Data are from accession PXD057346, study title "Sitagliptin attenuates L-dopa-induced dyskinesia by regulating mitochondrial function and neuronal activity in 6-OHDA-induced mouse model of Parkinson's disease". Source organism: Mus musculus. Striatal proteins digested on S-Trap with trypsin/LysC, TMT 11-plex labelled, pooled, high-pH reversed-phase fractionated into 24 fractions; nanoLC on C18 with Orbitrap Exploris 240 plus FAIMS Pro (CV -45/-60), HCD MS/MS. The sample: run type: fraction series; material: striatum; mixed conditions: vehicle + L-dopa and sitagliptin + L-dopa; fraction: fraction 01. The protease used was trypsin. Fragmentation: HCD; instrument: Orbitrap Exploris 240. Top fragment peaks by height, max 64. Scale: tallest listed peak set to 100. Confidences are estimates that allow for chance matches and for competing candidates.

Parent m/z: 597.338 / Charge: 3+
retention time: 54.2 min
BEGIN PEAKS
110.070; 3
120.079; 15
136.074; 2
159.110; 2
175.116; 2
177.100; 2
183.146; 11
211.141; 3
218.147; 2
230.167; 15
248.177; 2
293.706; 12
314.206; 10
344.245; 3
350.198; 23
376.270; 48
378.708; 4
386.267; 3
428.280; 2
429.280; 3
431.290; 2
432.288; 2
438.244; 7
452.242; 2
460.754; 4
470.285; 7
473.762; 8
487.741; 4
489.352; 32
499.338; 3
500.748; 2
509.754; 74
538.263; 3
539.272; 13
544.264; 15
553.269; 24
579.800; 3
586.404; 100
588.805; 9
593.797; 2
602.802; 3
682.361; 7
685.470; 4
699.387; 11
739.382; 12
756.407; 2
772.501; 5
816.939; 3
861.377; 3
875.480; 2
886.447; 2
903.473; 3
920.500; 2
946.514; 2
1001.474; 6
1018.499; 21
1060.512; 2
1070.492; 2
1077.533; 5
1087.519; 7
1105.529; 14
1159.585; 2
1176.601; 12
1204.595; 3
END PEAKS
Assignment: [+229.1629]-RTPDGFDSVPLK[+229.1629] (0.99)
Chemical formula: C75[13C]8H134N18[15N]2O23
Calculated mass: 1789.0140 Da
Explained intensity: 83%
Bonds covered: 9 of 11
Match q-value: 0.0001
Order taken from the database: T2-D4
Fragment assignments:
BEGIN PEAKS
110.070; 3 [unknown]
120.079; 15 [F immonium]
136.074; 2 [unknown]
159.110; 2 [unknown]
175.116; 2 [unknown]
177.100; 2 [unknown]
183.146; 11 [PL-CO internal]
211.141; 3 [PL internal]
218.147; 2 [unknown]
230.167; 15 [whole tag]
248.177; 2 [unknown]
293.706; 12 [y3 2+]
314.206; 10 [unknown]
344.245; 3 [unknown]
350.198; 23 [b4 2+]
376.270; 48 [y1]
378.708; 4 [b5 2+]
386.267; 3 [b1]
428.280; 2 [unknown]
429.280; 3 [unknown]
431.290; 2 [unknown]
432.288; 2 [unknown]
438.244; 7 [unknown]
452.242; 2 [b6 2+]
460.754; 4 [unknown]
470.285; 7 [b2-NH3]
473.762; 8 [unknown]
487.741; 4 [unknown]
489.352; 32 [y2]
499.338; 3 [unknown]
500.748; 2 [b7-H2O 2+]
509.754; 74 [b7 2+]
538.263; 3 [unknown]
539.272; 13 [unknown]
544.264; 15 [b8-H2O 2+]
553.269; 24 [b8 2+]
579.800; 3 [unknown]
586.404; 100 [y3]
588.805; 9 [unknown]
593.797; 2 [b9-H2O 2+]
602.802; 3 [b9 2+]
682.361; 7 [b4-NH3]
685.470; 4 [y4]
699.387; 11 [b4]
739.382; 12 [b5-NH3]
756.407; 2 [b5]
772.501; 5 [y5]
816.939; 3 [unknown]
861.377; 3 [unknown]
875.480; 2 [a6]
886.447; 2 [b6-NH3]
903.473; 3 [b6]
920.500; 2 [unknown]
946.514; 2 [unknown]
1001.474; 6 [b7-NH3]
1018.499; 21 [b7]
1060.512; 2 [unknown]
1070.492; 2 [unknown]
1077.533; 5 [a8]
1087.519; 7 [b8-H2O]
1105.529; 14 [b8]
1159.585; 2 [unknown]
1176.601; 12 [a9]
1204.595; 3 [b9]
END PEAKS